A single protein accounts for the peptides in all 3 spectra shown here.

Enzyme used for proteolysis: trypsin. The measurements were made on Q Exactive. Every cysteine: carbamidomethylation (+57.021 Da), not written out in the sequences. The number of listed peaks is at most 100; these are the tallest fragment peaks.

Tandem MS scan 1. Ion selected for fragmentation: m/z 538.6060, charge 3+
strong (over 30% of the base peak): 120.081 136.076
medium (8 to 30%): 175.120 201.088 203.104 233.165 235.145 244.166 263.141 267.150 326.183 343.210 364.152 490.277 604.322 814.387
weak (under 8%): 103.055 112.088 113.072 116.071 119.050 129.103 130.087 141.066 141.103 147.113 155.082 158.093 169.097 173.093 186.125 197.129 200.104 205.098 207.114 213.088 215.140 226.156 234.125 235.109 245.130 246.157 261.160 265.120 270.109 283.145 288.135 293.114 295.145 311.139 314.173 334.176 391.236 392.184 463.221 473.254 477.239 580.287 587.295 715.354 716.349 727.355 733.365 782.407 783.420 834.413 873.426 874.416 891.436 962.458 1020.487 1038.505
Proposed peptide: VYAEIFGTENFPAR
How sure: very high, 99%
Marked peaks: 120.081 (Imm-F), 136.076 (Imm-Y), 343.210 (y3), 235.145 (a2), 604.322 (y5), 175.120 (y1), 201.088 (int AE), 490.277 (y4), 326.183 (y3-NH3), 263.141 (b2), 233.165 (int IF-CO), 364.152 (int YAE), 235.109 (int YA), 733.365 (y6), 207.114 (int YA-CO), 891.436 (y8), 334.176 (b3), 1020.487 (y9-H2O), 463.221 (b4), 261.160 (int IF), 874.416 (y8-NH3), 246.157 (y2), 314.173 (int AEI), 587.295 (y5-NH3), 173.093 (int AE-CO), 169.097 (int PA), 873.426 (y8-H2O), 1038.505 (y9), 158.093 (y1-NH3), 477.239 (int YAEI), 141.103 (int PA-CO), 112.088 (Imm-R-NH3), 205.098 (int FG), 245.130 (b2-H2O), 834.413 (y7), 715.354 (y6-H2O), 473.254 (y4-NH3)

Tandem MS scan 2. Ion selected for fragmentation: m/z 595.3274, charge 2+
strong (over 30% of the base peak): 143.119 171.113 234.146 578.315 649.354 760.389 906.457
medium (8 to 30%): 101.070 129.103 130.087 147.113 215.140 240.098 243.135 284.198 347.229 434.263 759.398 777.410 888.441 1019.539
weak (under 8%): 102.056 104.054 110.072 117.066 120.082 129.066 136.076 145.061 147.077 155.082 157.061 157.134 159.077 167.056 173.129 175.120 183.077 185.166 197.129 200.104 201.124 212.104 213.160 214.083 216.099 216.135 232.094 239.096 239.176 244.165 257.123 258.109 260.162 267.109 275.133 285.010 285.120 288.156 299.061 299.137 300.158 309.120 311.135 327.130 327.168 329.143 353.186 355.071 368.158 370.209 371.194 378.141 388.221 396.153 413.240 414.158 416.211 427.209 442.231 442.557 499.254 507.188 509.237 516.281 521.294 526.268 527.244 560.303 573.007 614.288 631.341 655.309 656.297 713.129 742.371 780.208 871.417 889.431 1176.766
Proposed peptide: AVLEQAGSSLSK
How sure: very high, 99%
Marked peaks: 143.119 (a2), 171.113 (b2), 649.354 (y7), 578.315 (y6), 234.146 (y2), 760.389 (y8-NH3), 906.457 (y9), 215.140 (int LE-CO), 777.410 (y8), 243.135 (int LE), 129.103 (y1-H2O), 759.398 (y8-H2O), 1019.539 (y10), 434.263 (y4), 147.113 (y1), 240.098 (int EQ-H2O), 101.070 (Imm-Q), 284.198 (b3), 888.441 (y9-H2O), 347.229 (y3), 130.087 (y1-NH3), 371.194 (int LEQ), 521.294 (y5), 129.066 (int AG), 185.166 (int VL-CO), 258.109 (int EQ), 102.056 (Imm-E), 200.104 (int QA), 216.135 (y2-H2O), 213.160 (int VL), 216.099 (int AGS), 201.124 (int SL), 889.431 (y9-NH3), 353.186 (int LEQ-H2O), 214.083 (int GSS-H2O), 173.129 (int SL-CO), 413.240 (b4), 442.231 (int LEQA), 560.303 (y6-H2O), 145.061 (int GS), 631.341 (y7-H2O), 288.156 (int SSL), 117.066 (int GS-CO), 257.123 (int QAG), 232.094 (int GSS)

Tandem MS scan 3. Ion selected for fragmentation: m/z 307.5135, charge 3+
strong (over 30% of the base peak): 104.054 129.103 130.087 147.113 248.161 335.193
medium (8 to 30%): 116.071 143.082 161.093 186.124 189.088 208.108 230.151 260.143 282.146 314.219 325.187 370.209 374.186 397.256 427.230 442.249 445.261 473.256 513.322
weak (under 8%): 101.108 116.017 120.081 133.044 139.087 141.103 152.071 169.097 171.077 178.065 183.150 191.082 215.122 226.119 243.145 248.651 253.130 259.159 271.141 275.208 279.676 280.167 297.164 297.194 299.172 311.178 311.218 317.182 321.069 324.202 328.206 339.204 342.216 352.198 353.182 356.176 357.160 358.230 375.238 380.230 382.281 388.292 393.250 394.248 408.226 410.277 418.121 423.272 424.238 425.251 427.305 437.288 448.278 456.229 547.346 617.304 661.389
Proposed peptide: MKNVISTK
How sure: very high, 99%
Marked peaks: 129.103 (y1-H2O), 147.113 (y1), 335.193 (y3), 130.087 (y1-NH3), 104.054 (Imm-M), 248.161 (y2), 116.071 (y2-NH3++), 445.261 (a4), 374.186 (b3), 161.093 (int ST-CO), 260.143 (b2), 473.256 (b4), 189.088 (int ST), 230.151 (y2-H2O), 448.278 (y4), 342.216 (int KNV), 317.182 (y3-H2O), 456.229 (b4-NH3), 101.108 (Imm-K), 171.077 (int ST-H2O), 243.145 (int KN), 356.176 (b3-H2O), 357.160 (b3-NH3), 661.389 (y6), 547.346 (y5)

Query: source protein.
Ketoacid-binding protein (yjgF, A0A0B7GPA7, Treponema phagedenis).

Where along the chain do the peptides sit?
MKNVISTK (1-8), AVLEQAGSSLSK (60-71), VYAEIFGTENFPAR (91-104).

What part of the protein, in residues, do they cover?
They cover 34 of 126 residues (27%).